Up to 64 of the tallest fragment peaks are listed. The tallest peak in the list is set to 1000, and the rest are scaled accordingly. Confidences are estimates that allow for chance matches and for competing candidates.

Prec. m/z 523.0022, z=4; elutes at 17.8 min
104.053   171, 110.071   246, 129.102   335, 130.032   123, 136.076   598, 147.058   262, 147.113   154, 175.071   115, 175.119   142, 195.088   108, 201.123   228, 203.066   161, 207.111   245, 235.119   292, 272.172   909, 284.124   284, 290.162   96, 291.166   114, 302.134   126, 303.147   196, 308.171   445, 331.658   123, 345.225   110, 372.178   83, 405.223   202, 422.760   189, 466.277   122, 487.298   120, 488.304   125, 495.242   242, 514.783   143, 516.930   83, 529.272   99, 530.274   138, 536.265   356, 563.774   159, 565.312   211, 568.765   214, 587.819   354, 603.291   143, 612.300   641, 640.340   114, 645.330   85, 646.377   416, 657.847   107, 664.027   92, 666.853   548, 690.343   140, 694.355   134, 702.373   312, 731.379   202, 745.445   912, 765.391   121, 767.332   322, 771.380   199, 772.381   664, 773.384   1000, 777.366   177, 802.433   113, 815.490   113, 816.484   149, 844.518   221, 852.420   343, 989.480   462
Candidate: HGIPMC(+71.04)GVPHHSAEGYIGR
Estimated confidence: 90%
Modified residues: propionamide on C6
Theoretical neutral mass: 2087.9782 Da
Cleavages seen: 15 of 18
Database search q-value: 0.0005
Species: Akkermansia muciniphila
Measured neutral mass: 2087.980 Da
Order taken from the database: H1-G2, G15-Y16, I17-G18
Annotated peaks: [(175.119, "y1"), (345.225, "y3"), (565.312, "y5"), (694.355, "y6"), (765.391, "y7"), (852.420, "y8"), (989.480, "y9"), (495.242, "y9^2"), (563.774, "y10^2"), (612.300, "y11^2"), (690.343, "y13^2"), (777.366, "y14^2"), (195.088, "b2"), (308.171, "b3"), (405.223, "b4"), (536.265, "b5"), (767.332, "b7"), (603.291, "y11-H2O^2"), (290.162, "b3-H2O"), (372.178, "internal PHH"), (104.053, "imm. M"), (110.071, "imm. H"), (136.076, "imm. Y")]

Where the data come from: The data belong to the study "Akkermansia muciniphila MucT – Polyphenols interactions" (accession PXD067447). Sample: Akkermansia muciniphila ATCC BAA-835. Conditions of this sample: strain: MucT (ATCC BAA-835); material: cells; medium: basal medium; treatment: vehicle control; time: 12 h. The protease used was trypsin. Fragment spectra were generated by HCD and measured on Orbitrap Exploris 480.